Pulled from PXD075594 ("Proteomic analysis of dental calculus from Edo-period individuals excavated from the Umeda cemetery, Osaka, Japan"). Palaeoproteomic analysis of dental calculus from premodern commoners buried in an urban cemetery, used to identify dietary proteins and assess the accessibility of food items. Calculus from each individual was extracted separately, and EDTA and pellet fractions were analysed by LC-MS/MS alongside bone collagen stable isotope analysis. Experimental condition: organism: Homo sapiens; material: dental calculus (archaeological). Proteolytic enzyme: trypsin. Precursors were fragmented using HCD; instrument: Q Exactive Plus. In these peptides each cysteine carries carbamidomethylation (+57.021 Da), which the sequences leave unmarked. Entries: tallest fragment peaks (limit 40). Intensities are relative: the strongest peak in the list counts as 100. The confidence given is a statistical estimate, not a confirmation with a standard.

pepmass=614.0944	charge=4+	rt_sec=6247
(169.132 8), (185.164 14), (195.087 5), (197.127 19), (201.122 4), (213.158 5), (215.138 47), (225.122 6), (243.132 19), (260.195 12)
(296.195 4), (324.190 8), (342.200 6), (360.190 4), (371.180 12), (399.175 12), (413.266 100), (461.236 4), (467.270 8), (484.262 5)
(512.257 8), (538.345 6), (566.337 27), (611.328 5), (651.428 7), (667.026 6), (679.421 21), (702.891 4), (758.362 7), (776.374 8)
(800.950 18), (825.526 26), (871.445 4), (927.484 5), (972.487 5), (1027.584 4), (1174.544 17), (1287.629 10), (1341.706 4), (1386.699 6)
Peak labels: 260.195 (y2+), 825.526 (y7+), 413.266 (y7++), 1027.584 (y9+), 702.891 (y12++), 800.950 (y14++), 667.026 (y18+++), 243.132 (b2+), 342.200 (b3+), 225.122 (b2-H2O+), 324.190 (b3-H2O+), 215.138 (a2+), 169.132 (int. PV-CO), 185.164 (int. IV-CO), 195.087 (int. GH), 197.127 (int. PV), 201.122 (int. IS), 213.158 (int. IV), 360.190 (int. PVY), 399.175 (int. GFGH), 461.236 (int. PVYT), 467.270 (int. PRNV), 566.337 (int. PRNVV), 679.421 (int. PRNVVI)
Possible identities:
  EIVIGFGHPVYTISDPRNVVIK: 90%
Mods: none; Formula: C114H181N29O31; Calculated mass: 2452.3478 Da; Precursor neutral mass: 2452.348 Da; Order not fixed by the main ion series: E1-I2, G5-H8, P9-V10, Y11-I13, S14-D15, P16-V20, I21-K22